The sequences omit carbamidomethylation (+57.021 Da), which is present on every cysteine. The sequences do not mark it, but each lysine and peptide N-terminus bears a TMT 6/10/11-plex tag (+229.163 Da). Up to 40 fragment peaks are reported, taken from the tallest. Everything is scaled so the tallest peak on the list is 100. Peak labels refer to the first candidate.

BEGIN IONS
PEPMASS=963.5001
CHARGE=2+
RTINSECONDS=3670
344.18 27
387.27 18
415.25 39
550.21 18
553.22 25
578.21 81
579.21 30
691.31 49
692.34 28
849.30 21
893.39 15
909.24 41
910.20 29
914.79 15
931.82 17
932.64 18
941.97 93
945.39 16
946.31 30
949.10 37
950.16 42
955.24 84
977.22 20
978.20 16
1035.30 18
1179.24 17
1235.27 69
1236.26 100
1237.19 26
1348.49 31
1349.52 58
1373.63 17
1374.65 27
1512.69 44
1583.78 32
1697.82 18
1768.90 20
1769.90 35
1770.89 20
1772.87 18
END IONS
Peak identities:
| m/z | ion |
|---|---|
| 553.22 | y4 |
| 949.10 | y8 |
| 1235.27 | y11 |
| 1348.49 | y12 |
| 344.18 | b1 |
| 415.25 | b2 |
| 578.21 | b3 |
| 691.31 | b4 |
| 849.30 | b6 |
| 977.22 | b7 |
| 1373.63 | b11 |
| 387.27 | a2 |
| 550.21 | a3 |
| 955.24 | prec-NH3^2 |
| 579.21 | b3 13C |
| 692.34 | b4 13C |
Candidate sequences: {"NAYIGTQGPLENTYR": "high, 99%"}
Mass error: +0.6 ppm
Matched intensity: 44%
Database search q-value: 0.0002
Source protein: Tyrosine-protein phosphatase non-receptor type 9 (PTPN9, P43378)
Position in protein: 370-384

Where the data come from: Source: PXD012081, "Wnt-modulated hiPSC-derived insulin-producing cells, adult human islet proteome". The sample is from Homo sapiens. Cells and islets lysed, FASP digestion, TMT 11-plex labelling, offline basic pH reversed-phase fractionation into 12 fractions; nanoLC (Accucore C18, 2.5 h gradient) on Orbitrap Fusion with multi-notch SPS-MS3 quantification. Conditions of this sample: run type: fraction series; material: hiPSC-derived pancreatic endocrine cells and adult pancreatic islets (mixed in TMT pool); extract: basic pH reversed-phase peptide fraction. The protease used was trypsin. Setup: Orbitrap Fusion, CID. Expect fragment mass errors of up to 0.5 m/z.